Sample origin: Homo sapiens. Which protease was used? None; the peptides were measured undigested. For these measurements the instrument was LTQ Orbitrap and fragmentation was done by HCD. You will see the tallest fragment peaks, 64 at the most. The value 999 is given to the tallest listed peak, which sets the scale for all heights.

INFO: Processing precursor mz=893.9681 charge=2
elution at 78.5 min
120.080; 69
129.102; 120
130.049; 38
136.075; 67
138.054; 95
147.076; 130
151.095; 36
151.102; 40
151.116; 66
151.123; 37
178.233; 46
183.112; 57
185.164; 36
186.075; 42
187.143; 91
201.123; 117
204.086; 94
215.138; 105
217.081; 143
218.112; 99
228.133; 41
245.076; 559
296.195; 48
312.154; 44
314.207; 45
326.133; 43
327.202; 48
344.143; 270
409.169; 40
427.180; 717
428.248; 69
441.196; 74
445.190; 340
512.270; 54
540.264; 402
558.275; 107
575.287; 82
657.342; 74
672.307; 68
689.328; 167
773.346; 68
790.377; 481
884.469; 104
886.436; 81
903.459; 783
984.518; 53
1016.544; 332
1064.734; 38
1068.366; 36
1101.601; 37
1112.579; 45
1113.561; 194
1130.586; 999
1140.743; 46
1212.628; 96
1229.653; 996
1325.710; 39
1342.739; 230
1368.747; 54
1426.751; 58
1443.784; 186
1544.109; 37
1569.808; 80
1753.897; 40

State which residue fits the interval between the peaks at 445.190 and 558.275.
Observed 113.085, residue mass 113.084, matched to leucine or isoleucine (L/I).

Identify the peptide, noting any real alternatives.
DEVTIVNILTNRSNAQ
Est. probability: 99%

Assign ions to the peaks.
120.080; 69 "unassigned"
129.102; 120 "unassigned"
130.049; 38 "y1-NH3"
136.075; 67 "unassigned"
138.054; 95 "unassigned"
147.076; 130 "y1"
151.095; 36 "unassigned"
151.102; 40 "unassigned"
151.116; 66 "unassigned"
151.123; 37 "unassigned"
178.233; 46 "unassigned"
183.112; 57 "internal VT-H2O"
185.164; 36 "unassigned"
186.075; 42 "unassigned"
187.143; 91 "internal TI-CO"
201.123; 117 "internal VT"
204.086; 94 "unassigned"
215.138; 105 "internal TI"
217.081; 143 "a2"
218.112; 99 "y2"
228.133; 41 "internal NI"
245.076; 559 "b2"
296.195; 48 "internal VTI-H2O"
312.154; 44 "unassigned"
314.207; 45 "internal VTI"
326.133; 43 "b3-H2O"
327.202; 48 "internal IVN"
344.143; 270 "b3"
409.169; 40 "unassigned"
427.180; 717 "b4-H2O"
428.248; 69 "internal TIVN"
441.196; 74 "unassigned"
445.190; 340 "b4"
512.270; 54 "unassigned"
540.264; 402 "b5-H2O"
558.275; 107 "b5"
575.287; 82 "y5"
657.342; 74 "b6"
672.307; 68 "y6-NH3"
689.328; 167 "y6"
773.346; 68 "y7-NH3"
790.377; 481 "y7"
884.469; 104 "b8"
886.436; 81 "y8-NH3"
903.459; 783 "y8"
984.518; 53 "unassigned"
1016.544; 332 "y9"
1064.734; 38 "unassigned"
1068.366; 36 "unassigned"
1101.601; 37 "unassigned"
1112.579; 45 "y10-H2O"
1113.561; 194 "y10-NH3"
1130.586; 999 "y10"
1140.743; 46 "unassigned"
1212.628; 96 "unassigned"
1229.653; 996 "y11"
1325.710; 39 "y12-NH3"
1342.739; 230 "y12"
1368.747; 54 "b12"
1426.751; 58 "y13-NH3"
1443.784; 186 "y13"
1544.109; 37 "unassigned"
1569.808; 80 "b14"
1753.897; 40 "unassigned"

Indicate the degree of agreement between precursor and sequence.
Error in ppm: -0.2 (calculated m/z 893.9683).

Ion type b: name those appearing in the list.
b2, b3, b4, b5, b6, b8, b12 and b14.

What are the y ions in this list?
y1, y2, y5, y6, y7, y8, y9, y10, y11, y12 and y13.

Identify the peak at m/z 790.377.
The identity of the m/z 790.377 peak is y7: the last 7 residues (TNRSNAQ), charge 1+.